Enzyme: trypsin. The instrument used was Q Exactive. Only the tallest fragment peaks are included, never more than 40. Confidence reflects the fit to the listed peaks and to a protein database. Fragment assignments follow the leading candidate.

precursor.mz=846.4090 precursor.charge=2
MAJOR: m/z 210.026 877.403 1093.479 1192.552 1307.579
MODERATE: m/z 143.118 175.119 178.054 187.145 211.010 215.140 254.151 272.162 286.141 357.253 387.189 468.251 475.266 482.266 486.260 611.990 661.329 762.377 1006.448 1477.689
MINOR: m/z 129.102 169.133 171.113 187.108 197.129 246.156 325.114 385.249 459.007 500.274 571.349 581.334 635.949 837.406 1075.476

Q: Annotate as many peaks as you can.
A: 175.119 = y1, 246.156 = y2, 475.266 = y4, 661.329 = y6, 762.377 = y7, 877.403 = y8, 1006.448 = y9, 1093.479 = y10, 1192.552 = y11, 1307.579 = y12, 1477.689 = y14, 215.140 = b2, 272.162 = b3, 385.249 = b4, 500.274 = b5, 1075.476 = y10-H2O, 197.129 = b2-H2O, 254.151 = b3-H2O, 482.266 = b5-H2O, 581.334 = b6-H2O, 187.145 = a2, 357.253 = a4, 837.406 = precursor-H2O(2+), 143.118 = int. GI-CO, 171.113 = int. GI, 187.108 = int. VS, 286.141 = int. GID, 387.189 = int. TGID

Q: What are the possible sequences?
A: {"LTGIDVSEDTGETQAR": "99%"}